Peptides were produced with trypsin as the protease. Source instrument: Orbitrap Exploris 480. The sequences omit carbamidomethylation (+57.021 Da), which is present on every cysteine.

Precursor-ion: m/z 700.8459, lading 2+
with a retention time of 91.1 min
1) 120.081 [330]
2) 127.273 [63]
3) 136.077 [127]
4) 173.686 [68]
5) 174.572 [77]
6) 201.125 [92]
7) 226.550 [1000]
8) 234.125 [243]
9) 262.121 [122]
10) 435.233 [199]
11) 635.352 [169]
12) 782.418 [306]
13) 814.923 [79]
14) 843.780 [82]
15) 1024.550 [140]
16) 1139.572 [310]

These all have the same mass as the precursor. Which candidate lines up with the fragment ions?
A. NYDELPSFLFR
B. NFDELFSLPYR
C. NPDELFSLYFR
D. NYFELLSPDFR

Option B. b and y ions matched to peaks: 0 for A, 6 for B, 0 for C and 0 for D.

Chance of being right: 99%
Annotated peaks:
m/z 435.23: y3+
m/z 635.35: y5+
m/z 782.42: y6+
m/z 1024.55: y8+
m/z 1139.57: y9+
m/z 262.12: b2+
m/z 234.13: a2+
m/z 201.13: SL internal
m/z 120.08: Imm-F
m/z 136.08: Imm-Y